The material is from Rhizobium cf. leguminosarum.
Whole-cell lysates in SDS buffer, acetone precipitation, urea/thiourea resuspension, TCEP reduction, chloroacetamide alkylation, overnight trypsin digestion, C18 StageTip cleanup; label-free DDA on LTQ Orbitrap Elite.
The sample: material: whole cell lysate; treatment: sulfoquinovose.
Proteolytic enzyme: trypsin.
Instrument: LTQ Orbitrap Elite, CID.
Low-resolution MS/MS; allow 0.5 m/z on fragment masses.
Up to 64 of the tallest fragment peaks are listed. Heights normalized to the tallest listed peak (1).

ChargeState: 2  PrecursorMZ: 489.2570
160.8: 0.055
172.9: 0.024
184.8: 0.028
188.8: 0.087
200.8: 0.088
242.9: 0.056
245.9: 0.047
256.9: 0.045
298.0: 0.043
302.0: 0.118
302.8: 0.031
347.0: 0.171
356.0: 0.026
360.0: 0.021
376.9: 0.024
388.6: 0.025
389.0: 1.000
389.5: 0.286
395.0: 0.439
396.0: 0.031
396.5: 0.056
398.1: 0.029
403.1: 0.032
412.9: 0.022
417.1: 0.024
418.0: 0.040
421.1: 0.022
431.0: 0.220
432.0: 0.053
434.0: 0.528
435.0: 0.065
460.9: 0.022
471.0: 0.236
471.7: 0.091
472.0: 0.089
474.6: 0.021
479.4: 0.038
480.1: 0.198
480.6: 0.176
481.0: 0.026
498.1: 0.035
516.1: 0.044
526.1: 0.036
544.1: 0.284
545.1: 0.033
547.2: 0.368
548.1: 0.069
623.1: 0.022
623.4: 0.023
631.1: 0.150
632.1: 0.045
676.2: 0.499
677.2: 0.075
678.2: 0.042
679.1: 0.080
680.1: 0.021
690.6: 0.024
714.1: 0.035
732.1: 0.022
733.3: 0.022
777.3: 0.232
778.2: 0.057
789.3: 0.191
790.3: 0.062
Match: GMIEISTAR (0.99)
Mods: none | Theoretical neutral mass: 976.5012 Da | Precursor error: -1.8 ppm | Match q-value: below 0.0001 | Neutral mass: 976.499 Da | Stretches of unproven order: G1-M2, A8-R9
Peak annotations:
160.8: 0.055 (unassigned)
172.9: 0.024 (unassigned)
184.8: 0.028 (unassigned)
188.8: 0.087 (b2)
200.8: 0.088 (unassigned)
242.9: 0.056 (unassigned)
245.9: 0.047 (y2)
256.9: 0.045 (unassigned)
298.0: 0.043 (unassigned)
302.0: 0.118 (b3)
302.8: 0.031 (unassigned)
347.0: 0.171 (y3)
356.0: 0.026 (unassigned)
360.0: 0.021 (unassigned)
376.9: 0.024 (unassigned)
388.6: 0.025 (unassigned)
389.0: 1.000 (unassigned)
389.5: 0.286 (unassigned)
395.0: 0.439 (y7^2)
396.0: 0.031 (unassigned)
396.5: 0.056 (unassigned)
398.1: 0.029 (unassigned)
403.1: 0.032 (a4)
412.9: 0.022 (b4-H2O)
417.1: 0.024 (y4-NH3)
418.0: 0.040 (unassigned)
421.1: 0.022 (unassigned)
431.0: 0.220 (b4)
432.0: 0.053 (b4+i)
434.0: 0.528 (y4)
435.0: 0.065 (y4+i)
460.9: 0.022 (unassigned)
471.0: 0.236 (unassigned)
471.7: 0.091 (unassigned)
472.0: 0.089 (unassigned)
474.6: 0.021 (unassigned)
479.4: 0.038 (unassigned)
480.1: 0.198 (parent-H2O^2)
480.6: 0.176 (unassigned)
481.0: 0.026 (unassigned)
498.1: 0.035 (unassigned)
516.1: 0.044 (a5)
526.1: 0.036 (b5-H2O)
544.1: 0.284 (b5)
545.1: 0.033 (b5+i)
547.2: 0.368 (y5)
548.1: 0.069 (y5+i)
623.1: 0.022 (unassigned)
623.4: 0.023 (unassigned)
631.1: 0.150 (b6)
632.1: 0.045 (b6+i)
676.2: 0.499 (y6)
677.2: 0.075 (y6+i)
678.2: 0.042 (unassigned)
679.1: 0.080 (unassigned)
680.1: 0.021 (unassigned)
690.6: 0.024 (unassigned)
714.1: 0.035 (b7-H2O)
732.1: 0.022 (b7)
733.3: 0.022 (unassigned)
777.3: 0.232 (unassigned)
778.2: 0.057 (unassigned)
789.3: 0.191 (y7)
790.3: 0.062 (y7+i)